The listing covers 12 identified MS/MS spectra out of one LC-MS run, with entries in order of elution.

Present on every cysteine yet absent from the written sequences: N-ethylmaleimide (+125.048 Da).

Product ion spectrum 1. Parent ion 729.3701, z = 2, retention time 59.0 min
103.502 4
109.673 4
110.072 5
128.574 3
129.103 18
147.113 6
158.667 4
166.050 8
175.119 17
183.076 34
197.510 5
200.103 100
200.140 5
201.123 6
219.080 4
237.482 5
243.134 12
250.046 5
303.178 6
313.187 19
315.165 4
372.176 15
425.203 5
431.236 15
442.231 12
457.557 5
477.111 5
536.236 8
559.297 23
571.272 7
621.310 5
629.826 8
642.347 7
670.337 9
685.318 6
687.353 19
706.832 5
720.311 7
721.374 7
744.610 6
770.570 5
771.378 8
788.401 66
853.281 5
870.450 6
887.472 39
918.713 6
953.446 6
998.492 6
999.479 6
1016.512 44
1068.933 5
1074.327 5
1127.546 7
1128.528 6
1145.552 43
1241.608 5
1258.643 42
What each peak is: y1 (175.119), y2 (303.178), y3 (431.236), y4 (559.297), y5 (687.353), y6 (788.401), y7 (887.472), y8 (1016.512), y9 (1145.552), y10 (1258.643), y10++ (629.826), b2 (200.103), b3 (313.187), b4 (442.231), b5 (571.272), b6 (670.337), y7-NH3 (870.450), y8-H2O (998.492), y8-NH3 (999.479), y9-H2O (1127.546), y9-NH3 (1128.528), y10-NH3 (1241.608), y10-NH3++ (621.310), b2-NH3 (183.076), b4-NH3 (425.203), a6 (642.347), int. VT (201.123), int. LE (243.134), int. LEE (372.176)
Shortlist:
1. AQLEEVTQQQQR	high

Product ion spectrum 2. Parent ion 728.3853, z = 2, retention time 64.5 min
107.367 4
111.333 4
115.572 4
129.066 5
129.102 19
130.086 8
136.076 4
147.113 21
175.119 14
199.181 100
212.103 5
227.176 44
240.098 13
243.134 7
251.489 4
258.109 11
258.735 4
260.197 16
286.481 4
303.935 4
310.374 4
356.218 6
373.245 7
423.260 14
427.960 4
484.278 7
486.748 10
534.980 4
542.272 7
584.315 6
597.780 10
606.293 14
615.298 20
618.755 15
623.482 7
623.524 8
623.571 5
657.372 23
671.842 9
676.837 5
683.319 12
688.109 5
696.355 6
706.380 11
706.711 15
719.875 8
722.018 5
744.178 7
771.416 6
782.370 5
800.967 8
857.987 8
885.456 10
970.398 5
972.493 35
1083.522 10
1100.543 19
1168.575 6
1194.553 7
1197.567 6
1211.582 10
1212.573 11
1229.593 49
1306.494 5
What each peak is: y1 (147.113), y2 (260.197), y3 (423.260), y5 (657.372), y6 (771.416), y7 (885.456), y8 (972.493), y8++ (486.748), y9 (1100.543), y10 (1229.593), y10++ (615.298), y11++ (671.842), b2 (227.176), b3 (356.218), b4 (484.278), y1-H2O (129.102), y1-NH3 (130.086), y9-NH3 (1083.522), y10-H2O (1211.582), y10-NH3 (1212.573), y10-H2O++ (606.293), b7-NH3 (782.370), a2 (199.181), parent-NH3++ (719.875), int. NP (212.103), int. EQ-H2O (240.098), int. IE (243.134), int. EQ (258.109), Y immonium (136.076)
Shortlist:
1. LIEQSNNPHYLK	high

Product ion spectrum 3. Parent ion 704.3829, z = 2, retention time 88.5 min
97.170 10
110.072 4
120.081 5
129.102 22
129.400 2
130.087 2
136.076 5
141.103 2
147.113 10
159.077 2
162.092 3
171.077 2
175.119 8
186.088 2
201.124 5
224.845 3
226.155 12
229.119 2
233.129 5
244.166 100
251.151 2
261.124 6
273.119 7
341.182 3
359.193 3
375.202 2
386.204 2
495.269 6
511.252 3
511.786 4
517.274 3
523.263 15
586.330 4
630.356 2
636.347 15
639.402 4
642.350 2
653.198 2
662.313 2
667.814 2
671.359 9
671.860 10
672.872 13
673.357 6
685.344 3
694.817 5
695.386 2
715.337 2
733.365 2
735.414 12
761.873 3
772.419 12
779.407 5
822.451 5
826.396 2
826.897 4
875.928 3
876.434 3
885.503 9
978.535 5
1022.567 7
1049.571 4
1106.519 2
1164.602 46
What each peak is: y1 (147.113), y2 (244.166), y3 (359.193), y7 (673.357), y8 (772.419), y9 (885.503), y10 (1022.567), y10++ (511.786), b2 (159.077), b3 (273.119), b4 (386.204), b5 (523.263), b6 (636.347), b7 (735.414), b8 (822.451), b10 (978.535), b11 (1049.571), b12 (1164.602), y1-H2O (129.102), y1-NH3 (130.087), y2-H2O (226.155), y3-H2O (341.182), a5 (495.269), parent-H2O++ (695.386), int. LH (251.151), H immonium (110.072)
Shortlist:
1. TGNLHLVSGVADPK	high

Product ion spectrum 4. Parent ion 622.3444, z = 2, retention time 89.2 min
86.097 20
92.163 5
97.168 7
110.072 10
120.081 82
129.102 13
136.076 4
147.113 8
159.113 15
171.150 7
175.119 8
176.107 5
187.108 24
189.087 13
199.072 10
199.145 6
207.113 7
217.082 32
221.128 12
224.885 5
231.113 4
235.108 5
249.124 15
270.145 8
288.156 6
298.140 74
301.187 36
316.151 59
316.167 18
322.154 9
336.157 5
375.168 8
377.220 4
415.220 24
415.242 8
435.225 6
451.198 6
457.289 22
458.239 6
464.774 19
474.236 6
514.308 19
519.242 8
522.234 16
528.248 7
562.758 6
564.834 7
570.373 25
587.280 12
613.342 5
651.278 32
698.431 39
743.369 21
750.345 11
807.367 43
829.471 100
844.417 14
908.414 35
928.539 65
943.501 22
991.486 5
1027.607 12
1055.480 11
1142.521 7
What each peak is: y1 (147.113), y3 (301.187), y4 (457.289), y5 (570.373), y6 (698.431), y7 (829.471), y7++ (415.242), y8 (928.539), y8++ (464.774), y9 (1027.607), y9++ (514.308), y10++ (564.834), b2 (217.082), b3 (316.151), b4 (415.220), b8 (943.501), y1-H2O (129.102), y2-NH3 (187.108), b2-H2O (199.072), b3-H2O (298.140), b5-H2O (528.248), a2 (189.087), a3 (288.156), parent-H2O++ (613.342), int. VV-CO (171.150), int. VV (199.145), L/I immonium (86.097)
Shortlist:
1. DTVVMQLRPGK	high
Likely co-fragmented peptide: VSFTGVEAEM(+15.99)R (2+, m/z 621.30): y1 (175.119), y2 (322.154), b4 (435.225), y3 (451.198), y4 (522.234), y5 (651.278), y6 (750.345), y7 (807.367), y8 (908.414), y9 (1055.480), y10 (1142.521)

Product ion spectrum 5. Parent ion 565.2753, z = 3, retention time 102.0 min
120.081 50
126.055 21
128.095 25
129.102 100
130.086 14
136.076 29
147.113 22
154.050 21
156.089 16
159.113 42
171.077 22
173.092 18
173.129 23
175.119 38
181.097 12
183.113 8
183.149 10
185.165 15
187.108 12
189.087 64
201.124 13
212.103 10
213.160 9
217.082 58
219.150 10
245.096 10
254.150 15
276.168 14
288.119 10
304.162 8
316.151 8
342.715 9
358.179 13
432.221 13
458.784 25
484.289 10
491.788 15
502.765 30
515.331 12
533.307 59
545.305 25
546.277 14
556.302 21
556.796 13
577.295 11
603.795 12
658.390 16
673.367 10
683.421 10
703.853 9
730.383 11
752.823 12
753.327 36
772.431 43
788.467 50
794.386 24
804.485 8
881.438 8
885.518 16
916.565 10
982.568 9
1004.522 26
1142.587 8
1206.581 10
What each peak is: y1 (147.113), y6 (794.386), y8 (1004.522), y8++ (502.765), y9++ (546.277), y10 (1206.581), y10++ (603.795), y12++ (703.853), b2 (217.082), b3 (288.119), y1-H2O (129.102), y1-NH3 (130.086), y10-CH4SO (1142.587), a2 (189.087), int. TVD (316.151), Y immonium (136.076)
Shortlist:
1. SEATVDSPLSYM(+15.99)HIK	high

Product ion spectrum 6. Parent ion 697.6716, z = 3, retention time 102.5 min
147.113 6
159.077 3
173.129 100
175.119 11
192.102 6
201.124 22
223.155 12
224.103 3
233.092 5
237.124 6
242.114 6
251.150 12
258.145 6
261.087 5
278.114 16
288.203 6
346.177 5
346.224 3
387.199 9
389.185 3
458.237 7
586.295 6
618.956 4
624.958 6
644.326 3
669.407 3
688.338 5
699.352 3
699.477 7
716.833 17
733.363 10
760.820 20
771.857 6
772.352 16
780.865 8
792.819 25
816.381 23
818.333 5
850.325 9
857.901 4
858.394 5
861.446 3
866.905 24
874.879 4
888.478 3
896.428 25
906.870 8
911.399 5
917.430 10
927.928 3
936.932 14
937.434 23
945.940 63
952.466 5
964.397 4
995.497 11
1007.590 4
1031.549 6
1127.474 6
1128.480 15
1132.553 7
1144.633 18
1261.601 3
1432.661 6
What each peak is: y1 (175.119), y3 (387.199), y4 (458.237), y5 (586.295), y6 (733.363), y7 (896.428), y8 (995.497), y9 (1132.553), y10 (1261.601), y12 (1432.661), y12++ (716.833), y13++ (780.865), y14++ (816.381), y15++ (866.905), y16++ (917.430), y17++ (945.940), b2 (201.124), b3 (258.145), y13-H2O++ (771.857), y13-NH3++ (772.352), y15-H2O++ (857.901), y15-NH3++ (858.394), y17-H2O++ (936.932), y17-NH3++ (937.434), a2 (173.129), int. GT (159.077)
Shortlist:
1. SIGTTAQGNEHVYFQAPDR	fairly high

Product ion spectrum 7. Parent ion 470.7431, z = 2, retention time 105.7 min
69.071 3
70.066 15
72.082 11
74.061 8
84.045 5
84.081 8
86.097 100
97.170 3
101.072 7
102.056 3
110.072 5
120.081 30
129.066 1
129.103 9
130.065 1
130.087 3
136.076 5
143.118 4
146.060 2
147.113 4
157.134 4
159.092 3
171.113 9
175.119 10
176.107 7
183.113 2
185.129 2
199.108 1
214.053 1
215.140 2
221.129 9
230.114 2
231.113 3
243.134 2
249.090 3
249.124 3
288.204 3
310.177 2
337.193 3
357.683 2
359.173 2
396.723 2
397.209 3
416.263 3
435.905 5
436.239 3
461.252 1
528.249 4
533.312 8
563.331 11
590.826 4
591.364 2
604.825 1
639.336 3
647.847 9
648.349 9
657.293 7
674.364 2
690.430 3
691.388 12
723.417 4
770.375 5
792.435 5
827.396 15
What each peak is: y1 (147.113), y2 (310.177), y3 (397.209), y4 (528.249), y5 (657.293), y6 (770.375), y7 (827.396), b2 (171.113), y1-H2O (129.103), y1-NH3 (130.087), a2 (143.118), E-H2O immonium (84.045), K-NH3 immonium (84.081), L/I immonium (86.097), E immonium (102.056), Y immonium (136.076)
Shortlist:
1. LGIEMSYK	high

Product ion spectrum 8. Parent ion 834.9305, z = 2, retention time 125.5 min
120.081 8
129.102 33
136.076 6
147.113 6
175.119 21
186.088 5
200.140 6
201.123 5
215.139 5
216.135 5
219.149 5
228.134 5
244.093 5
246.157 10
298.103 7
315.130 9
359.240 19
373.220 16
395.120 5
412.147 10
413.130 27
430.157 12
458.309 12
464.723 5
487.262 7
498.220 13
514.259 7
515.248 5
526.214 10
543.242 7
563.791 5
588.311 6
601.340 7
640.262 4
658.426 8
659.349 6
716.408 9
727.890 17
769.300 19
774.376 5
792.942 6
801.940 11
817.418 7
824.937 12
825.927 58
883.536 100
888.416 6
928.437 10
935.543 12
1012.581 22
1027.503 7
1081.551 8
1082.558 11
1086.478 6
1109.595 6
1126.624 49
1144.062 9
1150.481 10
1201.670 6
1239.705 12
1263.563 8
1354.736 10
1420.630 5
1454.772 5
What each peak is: y1 (175.119), y2 (246.157), y3 (359.240), y4 (458.309), y6 (658.426), y8 (883.536), y9 (1012.581), y10 (1126.624), y11 (1239.705), y12 (1354.736), b2 (186.088), b3 (315.130), b4 (430.157), b5 (543.242), y10-NH3 (1109.595), b3-NH3 (298.103), b4-H2O (412.147), b4-NH3 (413.130), b5-NH3 (526.214), b6-NH3 (640.262), b7-NH3 (769.300), a5 (515.248), parent-H2O++ (825.927), int. IN-CO (200.140), int. SL (201.123), int. IN (228.134), int. NE (244.093)
Shortlist:
1. QGEDINEPQSLVLAR	high

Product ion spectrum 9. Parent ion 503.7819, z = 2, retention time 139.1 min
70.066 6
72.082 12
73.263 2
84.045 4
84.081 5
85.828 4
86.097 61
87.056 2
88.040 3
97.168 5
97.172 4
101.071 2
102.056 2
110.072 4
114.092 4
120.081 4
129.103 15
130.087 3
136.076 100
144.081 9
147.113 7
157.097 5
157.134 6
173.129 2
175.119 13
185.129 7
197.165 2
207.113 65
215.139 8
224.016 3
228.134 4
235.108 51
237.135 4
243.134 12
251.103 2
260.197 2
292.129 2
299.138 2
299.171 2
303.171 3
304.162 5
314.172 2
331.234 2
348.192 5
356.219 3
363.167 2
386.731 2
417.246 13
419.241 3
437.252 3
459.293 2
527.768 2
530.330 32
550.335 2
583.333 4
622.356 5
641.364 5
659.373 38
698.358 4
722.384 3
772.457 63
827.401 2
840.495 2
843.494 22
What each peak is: y1 (175.119), y2 (304.162), y3 (417.246), y4 (530.330), y5 (659.373), y6 (772.457), y6++ (386.731), y7 (843.494), b2 (235.108), b3 (348.192), y5-H2O (641.364), a2 (207.113), int. AL-CO (157.134), int. AL (185.129), int. LE-CO (215.139), int. LE (243.134), int. ALE (314.172), int. LEL (356.219), E-H2O immonium (84.045), L/I immonium (86.097), E immonium (102.056), Y immonium (136.076)
Shortlist:
1. YALELLER	high

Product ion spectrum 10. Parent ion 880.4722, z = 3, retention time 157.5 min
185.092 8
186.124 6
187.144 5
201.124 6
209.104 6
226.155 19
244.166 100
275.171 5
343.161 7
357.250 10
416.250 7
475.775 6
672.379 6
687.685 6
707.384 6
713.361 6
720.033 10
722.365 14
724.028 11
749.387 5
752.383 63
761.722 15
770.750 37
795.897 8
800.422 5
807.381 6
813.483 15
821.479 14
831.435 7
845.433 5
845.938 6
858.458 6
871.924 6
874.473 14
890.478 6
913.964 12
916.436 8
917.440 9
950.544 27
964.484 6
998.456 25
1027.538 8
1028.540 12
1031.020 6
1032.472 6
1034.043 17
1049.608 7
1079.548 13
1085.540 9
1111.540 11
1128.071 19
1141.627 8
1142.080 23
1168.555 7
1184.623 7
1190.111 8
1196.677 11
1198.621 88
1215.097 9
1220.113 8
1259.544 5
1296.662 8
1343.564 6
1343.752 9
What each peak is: y2 (244.166), y3 (357.250), y7 (813.483), y8 (950.544), y8++ (475.775), y9 (1049.608), y10 (1196.677), y11 (1343.752), y11++ (672.379), y14++ (821.479), y20+++ (770.750), b9 (998.456), b10 (1111.540), b11 (1168.555), b12 (1296.662), b13++ (722.365), b14++ (795.897), b15++ (845.433), b16++ (913.964), b17++ (964.484), b19++ (1085.540), b20++ (1142.080), b21++ (1198.621), y2-H2O (226.155), b13-H2O++ (713.361), b21-NH3++ (1190.111), a2 (187.144), parent-H2O+++ (874.473), int. GK (186.124), b15++ isotope (845.938)
Shortlist:
1. ITDPNRGEDIGKFFVHTNQLLPK	high

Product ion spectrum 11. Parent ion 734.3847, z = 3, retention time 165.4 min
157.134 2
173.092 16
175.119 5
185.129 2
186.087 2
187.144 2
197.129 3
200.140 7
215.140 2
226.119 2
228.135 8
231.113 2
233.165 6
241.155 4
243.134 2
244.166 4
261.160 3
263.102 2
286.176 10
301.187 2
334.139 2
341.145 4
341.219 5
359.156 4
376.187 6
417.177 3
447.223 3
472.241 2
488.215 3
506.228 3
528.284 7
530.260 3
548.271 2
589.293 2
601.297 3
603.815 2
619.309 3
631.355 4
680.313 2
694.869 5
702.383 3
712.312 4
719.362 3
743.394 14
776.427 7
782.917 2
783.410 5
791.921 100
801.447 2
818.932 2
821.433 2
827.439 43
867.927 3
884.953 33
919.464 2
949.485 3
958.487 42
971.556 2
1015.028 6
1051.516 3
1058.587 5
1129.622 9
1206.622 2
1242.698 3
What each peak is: y1 (175.119), y7 (776.427), y12++ (694.869), y13++ (743.394), y14++ (791.921), y15++ (827.439), y16++ (884.953), y17++ (958.487), y18++ (1015.028), b2 (173.092), b3 (286.176), b5 (548.271), b6 (619.309), y14-H2O++ (782.917), y14-NH3++ (783.410), y15-NH3++ (818.932), y17-H2O++ (949.485), b5-H2O (530.260), b6-H2O (601.297), int. AI-CO (157.134), int. AI (185.129), int. NL-CO (200.140), int. NL (228.135), int. IF-CO (233.165), int. IF (261.160), int. FD (263.102), int. FDA (334.139), int. IFD (376.187), int. AIFD (447.223)
Shortlist:
1. TAIFDAPPPPRFDTNLVSSR	fairly high

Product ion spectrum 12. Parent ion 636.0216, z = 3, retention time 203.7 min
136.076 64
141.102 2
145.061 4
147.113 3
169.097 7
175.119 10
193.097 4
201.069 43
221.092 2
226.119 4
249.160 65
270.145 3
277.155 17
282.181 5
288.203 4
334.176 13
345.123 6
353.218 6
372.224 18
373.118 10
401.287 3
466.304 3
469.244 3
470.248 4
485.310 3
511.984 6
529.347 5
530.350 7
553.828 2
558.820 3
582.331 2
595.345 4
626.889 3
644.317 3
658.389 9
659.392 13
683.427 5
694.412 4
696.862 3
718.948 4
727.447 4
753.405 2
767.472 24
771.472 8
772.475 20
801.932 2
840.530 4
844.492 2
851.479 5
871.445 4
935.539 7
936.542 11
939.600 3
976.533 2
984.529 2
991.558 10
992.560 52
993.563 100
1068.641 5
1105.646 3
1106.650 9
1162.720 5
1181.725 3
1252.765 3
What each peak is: y1 (147.113), y3 (372.224), y4 (485.310), y6 (727.447), y7 (840.530), y8 (939.600), y9 (1068.641), y10 (1181.725), y11 (1252.765), y11++ (626.889), y12++ (683.427), y13++ (718.948), y14++ (767.472), y14+++ (511.984), b2 (145.061), b3 (373.118), a3 (345.123)
Shortlist:
1. SGCPALALEVLNKLPQK	high

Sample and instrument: The sample was sourced from Drosophila melanogaster. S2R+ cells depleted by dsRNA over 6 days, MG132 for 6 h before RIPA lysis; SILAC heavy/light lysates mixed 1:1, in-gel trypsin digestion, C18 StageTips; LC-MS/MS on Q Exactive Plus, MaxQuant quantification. Conditions of this sample: strain: S2R+; material: cells; genotype: control knockdown (lacZ dsRNA). Digested with trypsin. Acquired on Q Exactive Plus with HCD.